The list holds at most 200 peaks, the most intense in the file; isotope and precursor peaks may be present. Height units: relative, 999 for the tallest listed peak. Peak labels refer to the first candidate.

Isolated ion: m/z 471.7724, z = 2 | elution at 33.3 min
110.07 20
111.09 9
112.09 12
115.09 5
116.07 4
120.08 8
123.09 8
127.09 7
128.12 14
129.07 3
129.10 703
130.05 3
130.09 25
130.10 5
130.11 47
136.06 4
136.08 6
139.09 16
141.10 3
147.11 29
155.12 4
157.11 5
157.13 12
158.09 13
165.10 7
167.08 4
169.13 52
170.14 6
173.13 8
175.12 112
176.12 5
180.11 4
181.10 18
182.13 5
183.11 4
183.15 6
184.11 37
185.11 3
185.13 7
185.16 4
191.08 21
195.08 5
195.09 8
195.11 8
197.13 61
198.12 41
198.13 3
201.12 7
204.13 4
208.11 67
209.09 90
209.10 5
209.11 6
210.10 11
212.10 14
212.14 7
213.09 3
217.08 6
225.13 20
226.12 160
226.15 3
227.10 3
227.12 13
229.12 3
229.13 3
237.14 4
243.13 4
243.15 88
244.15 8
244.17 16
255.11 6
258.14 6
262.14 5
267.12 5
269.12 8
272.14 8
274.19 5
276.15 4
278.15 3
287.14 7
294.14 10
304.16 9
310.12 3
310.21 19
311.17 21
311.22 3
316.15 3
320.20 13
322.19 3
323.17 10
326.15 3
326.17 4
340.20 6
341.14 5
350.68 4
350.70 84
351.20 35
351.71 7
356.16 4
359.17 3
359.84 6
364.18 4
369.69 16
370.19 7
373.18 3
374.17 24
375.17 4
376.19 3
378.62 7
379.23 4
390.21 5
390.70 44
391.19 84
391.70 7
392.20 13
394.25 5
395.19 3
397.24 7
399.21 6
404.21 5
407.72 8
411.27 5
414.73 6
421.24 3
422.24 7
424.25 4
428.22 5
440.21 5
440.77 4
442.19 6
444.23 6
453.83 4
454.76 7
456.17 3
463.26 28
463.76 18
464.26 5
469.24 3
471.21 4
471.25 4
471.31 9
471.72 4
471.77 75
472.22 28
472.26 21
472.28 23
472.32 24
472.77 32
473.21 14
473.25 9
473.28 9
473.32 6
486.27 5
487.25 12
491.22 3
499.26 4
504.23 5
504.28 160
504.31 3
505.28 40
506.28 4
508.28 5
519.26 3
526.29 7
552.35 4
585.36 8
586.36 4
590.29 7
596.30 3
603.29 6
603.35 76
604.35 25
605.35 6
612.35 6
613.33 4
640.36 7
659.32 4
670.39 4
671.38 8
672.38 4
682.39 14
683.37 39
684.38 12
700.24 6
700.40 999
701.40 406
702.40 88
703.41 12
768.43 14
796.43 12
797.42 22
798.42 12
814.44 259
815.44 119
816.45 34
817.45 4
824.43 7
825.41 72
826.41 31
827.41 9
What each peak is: {"175.12": "y1", "304.16": "y2", "391.19": "y3", "504.28": "y4", "603.35": "y5", "700.40": "y6", "350.70": "y6^2", "814.44": "y7", "407.72": "y7^2", "243.15": "b2", "340.20": "b3", "552.35": "b5", "320.20": "b6^2", "768.43": "b7", "157.11": "y1-H2O", "158.09": "y1-NH3", "287.14": "y2-NH3", "373.18": "y3-H2O", "374.17": "y3-NH3", "486.27": "y4-H2O", "487.25": "y4-NH3", "682.39": "y6-H2O", "683.37": "y6-NH3", "796.43": "y7-H2O", "797.42": "y7-NH3", "399.21": "y7-NH3^2", "225.13": "b2-H2O", "226.12": "b2-NH3", "322.19": "b3-H2O", "323.17": "b3-NH3", "422.24": "b4-NH3", "463.26": "parent-NH3^2", "471.77": "parent^2", "169.13": "PV-CO internal", "173.13": "IS-CO internal", "183.11": "IS-H2O internal", "184.11": "NP-CO internal", "197.13": "PV internal", "201.12": "IS internal", "212.10": "NP internal", "217.08": "SE internal", "310.21": "PVI internal", "311.17": "NPV internal", "397.24": "PVIS internal", "424.25": "NPVI internal", "526.29": "PVISE internal", "112.09": "imm(R-NH3)", "170.14": "PV-CO internal isotope", "176.12": "y1 isotope", "185.11": "NP-CO internal isotope", "198.13": "PV internal isotope", "227.12": "b2-NH3 isotope", "244.15": "b2 isotope", "311.22": "PVI internal isotope", "351.20": "y6^2 isotope", "351.71": "y6^2 2nd isotope", "375.17": "y3-NH3 isotope", "392.20": "y3 isotope", "463.76": "parent-NH3^2 isotope", "464.26": "parent-NH3^2 2nd isotope", "505.28": "y4 isotope", "506.28": "y4 2nd isotope", "604.35": "y5 isotope", "605.35": "y5 2nd isotope", "684.38": "y6-NH3 isotope", "701.40": "y6 isotope", "702.40": "y6 2nd isotope", "798.42": "y7-NH3 isotope", "815.44": "y7 isotope", "816.45": "y7 2nd isotope", "817.45": "y7 3rd isotope"}
Likeliest peptide: KNPVISER, 99%
PTMs: none
Calculated mass: 941.5294 Da
Precursor error: +0.9 ppm
Explained intensity: 64%
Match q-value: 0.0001
Taxon: Dehalobacter restrictus
Residues whose order the peaks leave open: none

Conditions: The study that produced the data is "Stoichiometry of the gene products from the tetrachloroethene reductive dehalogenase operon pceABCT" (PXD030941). Sample: Dehalobacter restrictus. Digest: trypsin. MS/MS on Orbitrap Exploris 480, fragmentation by HCD.